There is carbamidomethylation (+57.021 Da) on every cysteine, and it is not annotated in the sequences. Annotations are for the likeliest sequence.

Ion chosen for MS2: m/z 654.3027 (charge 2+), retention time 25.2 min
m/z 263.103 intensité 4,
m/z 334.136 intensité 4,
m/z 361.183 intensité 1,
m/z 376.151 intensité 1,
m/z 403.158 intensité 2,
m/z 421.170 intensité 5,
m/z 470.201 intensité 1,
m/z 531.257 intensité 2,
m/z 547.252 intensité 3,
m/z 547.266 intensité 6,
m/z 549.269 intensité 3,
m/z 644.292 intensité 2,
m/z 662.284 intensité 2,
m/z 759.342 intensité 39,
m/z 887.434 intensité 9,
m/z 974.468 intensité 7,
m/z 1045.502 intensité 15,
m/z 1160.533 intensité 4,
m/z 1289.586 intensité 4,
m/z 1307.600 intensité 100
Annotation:
263.10 b2+
334.14 b3+
361.18 y3+
403.16 b4-H2O+
421.17 b4+
470.20 int. PDWA
531.26 b5-H2O+
547.27 y4+
549.27 b5+
662.28 y5+
759.34 y6+
887.43 y7+
974.47 y8+
1045.50 y9+
1160.53 y10+
1307.60 precursor+
Interpretation: FDASKPDWADR (firm)
Calculated monoisotopic mass: 1306.5942 Da; Mass error: -2.6 ppm; Explained intensity: 95%; Cleavages seen: 8 of 10; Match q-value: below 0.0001

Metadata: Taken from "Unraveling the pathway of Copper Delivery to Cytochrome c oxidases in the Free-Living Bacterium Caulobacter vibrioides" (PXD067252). Origin (species): Caulobacter vibrioides NA1000. Conditions of this sample: strain: NA1000; material: whole cells. Enzyme: trypsin. The mass spectrometer used for acquisition was timsTOF Pro.